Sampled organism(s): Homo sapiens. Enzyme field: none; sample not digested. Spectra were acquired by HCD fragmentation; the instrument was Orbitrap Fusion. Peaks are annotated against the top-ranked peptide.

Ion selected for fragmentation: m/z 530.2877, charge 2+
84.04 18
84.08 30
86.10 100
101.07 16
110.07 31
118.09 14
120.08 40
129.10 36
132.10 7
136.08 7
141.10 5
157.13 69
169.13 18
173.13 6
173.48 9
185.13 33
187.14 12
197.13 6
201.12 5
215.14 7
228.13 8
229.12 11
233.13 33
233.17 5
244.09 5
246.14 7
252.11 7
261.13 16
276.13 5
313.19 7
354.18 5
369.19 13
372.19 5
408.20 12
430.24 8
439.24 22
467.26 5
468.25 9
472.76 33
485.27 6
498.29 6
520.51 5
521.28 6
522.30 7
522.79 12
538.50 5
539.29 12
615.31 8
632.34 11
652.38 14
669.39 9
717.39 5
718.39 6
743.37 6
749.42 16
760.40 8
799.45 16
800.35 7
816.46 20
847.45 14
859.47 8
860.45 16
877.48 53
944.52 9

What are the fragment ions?
y1: 118.09
y3: 369.19
y5: 539.29
y6: 652.38
y7: 799.45
b2: 261.13
b3: 408.20
b4: 521.28
b2-64: 197.13
a2: 233.13
precursor-64^2+: 498.29
imm L/I: 86.10
imm H: 110.07
imm F: 120.08

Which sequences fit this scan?
M[+15.9949]LFLGLHNV
Probability correct: 0.99

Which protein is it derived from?
Aspartate--tRNA ligase, cytoplasmic (DARS1, P14868), residues 478 to 486.

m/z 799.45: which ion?
The peak at m/z 799.45 is the ion y7, which here means the last 7 residues (FLGLHNV), charge 1+.

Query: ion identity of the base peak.
The identity of the m/z 86.10 peak is imm L/I: the immonium ion of leucine or isoleucine.